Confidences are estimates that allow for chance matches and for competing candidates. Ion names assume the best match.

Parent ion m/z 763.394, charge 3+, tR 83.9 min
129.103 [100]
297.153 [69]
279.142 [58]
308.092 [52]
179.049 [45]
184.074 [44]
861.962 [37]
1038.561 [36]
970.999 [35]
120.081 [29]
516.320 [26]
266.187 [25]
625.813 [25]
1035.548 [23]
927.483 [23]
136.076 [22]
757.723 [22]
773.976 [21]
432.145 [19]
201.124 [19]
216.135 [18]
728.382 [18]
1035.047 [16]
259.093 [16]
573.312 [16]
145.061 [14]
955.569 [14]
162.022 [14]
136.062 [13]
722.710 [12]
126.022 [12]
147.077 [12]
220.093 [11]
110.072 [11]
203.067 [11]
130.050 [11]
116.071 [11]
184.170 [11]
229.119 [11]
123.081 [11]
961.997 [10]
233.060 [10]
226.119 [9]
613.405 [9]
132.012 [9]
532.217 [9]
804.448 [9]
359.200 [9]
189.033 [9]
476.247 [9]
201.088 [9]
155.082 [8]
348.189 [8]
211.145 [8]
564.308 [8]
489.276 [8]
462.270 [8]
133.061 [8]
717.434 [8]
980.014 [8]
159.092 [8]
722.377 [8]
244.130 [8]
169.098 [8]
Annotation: 220.09 (y2) | 348.19 (y3) | 625.81 (y11++) | 201.12 (b2) | 462.27 (b9++) | 1038.56 (b10) | 804.45 (b15++) | 861.96 (b16++) | 927.48 (b17++) | 971.00 (b18++) | 1035.05 (b19++) | 203.07 (y2-NH3) | 962.00 (b18-H2O++) | 757.72 (prec-NH3+++) | 1035.55 (b19++ 13C)
First choice: TVRVPEAVADVRQSVDMSKNS, 90%
PTMs: none
Formula: C94H162N30O34S
Explained intensity: 25%
Bonds covered: 8 of 20
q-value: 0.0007
Protein: Adrenodoxin, mitochondrial (Fdx1, P46656)
Residues: 168-188
Taxon: Mus musculus
Measured neutral mass: 2287.160 Da
Order taken from the database: T1-V2, R3-A9, V11-V15, N20-S21

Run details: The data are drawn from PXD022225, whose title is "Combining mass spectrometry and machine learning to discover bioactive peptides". Sampled organism(s): Mus musculus. The peptides under study were measured in the absence of a protease digestion step. Tandem mass spectra were obtained by HCD.